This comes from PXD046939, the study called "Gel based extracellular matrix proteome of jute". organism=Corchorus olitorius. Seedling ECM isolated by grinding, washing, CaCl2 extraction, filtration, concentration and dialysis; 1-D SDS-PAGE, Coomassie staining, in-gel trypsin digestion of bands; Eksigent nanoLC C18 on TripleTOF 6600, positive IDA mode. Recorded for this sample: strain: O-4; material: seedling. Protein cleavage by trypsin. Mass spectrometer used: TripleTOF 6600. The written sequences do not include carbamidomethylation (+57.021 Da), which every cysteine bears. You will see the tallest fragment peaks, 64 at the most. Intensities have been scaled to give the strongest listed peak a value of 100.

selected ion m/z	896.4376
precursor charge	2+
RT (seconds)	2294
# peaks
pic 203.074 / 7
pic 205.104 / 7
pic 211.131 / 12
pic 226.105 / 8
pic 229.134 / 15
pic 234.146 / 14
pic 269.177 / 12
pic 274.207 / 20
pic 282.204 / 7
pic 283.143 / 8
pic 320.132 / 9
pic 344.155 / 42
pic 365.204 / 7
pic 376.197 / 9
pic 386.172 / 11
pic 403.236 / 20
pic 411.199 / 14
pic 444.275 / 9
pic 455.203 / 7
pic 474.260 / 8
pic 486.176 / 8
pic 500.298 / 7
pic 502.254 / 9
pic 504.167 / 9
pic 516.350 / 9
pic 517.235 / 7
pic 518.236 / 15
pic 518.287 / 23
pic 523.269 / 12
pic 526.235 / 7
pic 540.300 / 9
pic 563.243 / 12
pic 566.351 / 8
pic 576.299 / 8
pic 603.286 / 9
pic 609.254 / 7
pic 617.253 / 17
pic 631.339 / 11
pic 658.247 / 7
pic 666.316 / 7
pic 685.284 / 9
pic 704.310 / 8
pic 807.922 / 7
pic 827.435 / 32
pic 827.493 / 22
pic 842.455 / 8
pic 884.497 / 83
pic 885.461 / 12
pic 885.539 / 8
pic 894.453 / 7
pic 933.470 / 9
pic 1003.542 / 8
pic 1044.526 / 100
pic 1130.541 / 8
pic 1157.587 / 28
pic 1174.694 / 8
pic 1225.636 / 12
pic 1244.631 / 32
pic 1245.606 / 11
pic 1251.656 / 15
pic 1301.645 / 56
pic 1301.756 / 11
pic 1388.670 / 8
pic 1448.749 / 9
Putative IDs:
- IDDFGSLCGPVLDEVR: almost certain
Elemental formula: C77H122N20O27S
Calculated mass: 1790.8509 Da
Share of listed intensity explained: 47%
Bonds covered: 10 of 15
Order not fixed by the main ion series: I1-D3, P10-V11, E14-R16
Peaks accounted for: b3 (344.155) | y3 (403.236) | y4 (518.236) | b6-H2O (617.253) | y5 (631.339) | y7 (827.435) | y8 (884.497) | y9 (1044.526) | y10 (1157.587) | y11 (1244.631) | y12 (1301.645) | y13 (1448.749)